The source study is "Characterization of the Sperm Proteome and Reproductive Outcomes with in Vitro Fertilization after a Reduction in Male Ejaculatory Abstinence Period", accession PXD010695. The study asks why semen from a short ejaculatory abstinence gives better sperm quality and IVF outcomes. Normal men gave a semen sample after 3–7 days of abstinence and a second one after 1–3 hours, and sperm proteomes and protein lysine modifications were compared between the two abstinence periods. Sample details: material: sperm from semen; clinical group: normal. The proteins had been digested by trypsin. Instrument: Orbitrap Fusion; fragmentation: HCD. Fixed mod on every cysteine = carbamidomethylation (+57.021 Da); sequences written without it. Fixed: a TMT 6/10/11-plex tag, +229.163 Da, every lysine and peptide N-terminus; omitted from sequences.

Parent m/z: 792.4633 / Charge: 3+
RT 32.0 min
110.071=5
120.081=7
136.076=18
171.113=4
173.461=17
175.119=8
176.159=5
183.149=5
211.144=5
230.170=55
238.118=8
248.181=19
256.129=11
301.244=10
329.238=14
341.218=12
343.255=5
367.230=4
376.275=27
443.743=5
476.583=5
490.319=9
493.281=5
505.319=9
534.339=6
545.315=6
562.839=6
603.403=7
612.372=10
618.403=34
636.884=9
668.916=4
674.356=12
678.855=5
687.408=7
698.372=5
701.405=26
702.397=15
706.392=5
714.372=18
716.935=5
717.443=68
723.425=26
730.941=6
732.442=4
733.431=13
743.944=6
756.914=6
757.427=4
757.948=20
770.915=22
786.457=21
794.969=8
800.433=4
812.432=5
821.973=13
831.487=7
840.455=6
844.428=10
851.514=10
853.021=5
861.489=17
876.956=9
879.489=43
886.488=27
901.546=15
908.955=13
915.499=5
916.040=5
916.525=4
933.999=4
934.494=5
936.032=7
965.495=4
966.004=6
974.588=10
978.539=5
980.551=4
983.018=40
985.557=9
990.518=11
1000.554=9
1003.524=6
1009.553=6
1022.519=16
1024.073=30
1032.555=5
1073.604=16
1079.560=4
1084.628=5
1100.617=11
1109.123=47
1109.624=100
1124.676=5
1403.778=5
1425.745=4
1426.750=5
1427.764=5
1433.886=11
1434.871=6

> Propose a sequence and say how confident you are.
{"VSEEIQKEIQDLEK": "very strong, 99%"}

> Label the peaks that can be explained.
intact tag 230.170, a1 301.244, b1 329.238, y1 376.275, y2 505.319, b3 545.315, y3 618.403, b7(2+) 636.884, b4 674.356, b8(2+) 701.405, y8(2+) 730.941, y4 733.431, b9(2+) 757.948, prec-H2O(3+) 786.457, y9(2+) 794.969, b10(2+) 821.973, y10(2+) 851.514, y5 861.489, b11(2+) 879.489, b6 915.499, y11(2+) 916.040, b12(2+) 936.032, y12(2+) 980.551, b13(2+) 1000.554, y13(2+) 1024.073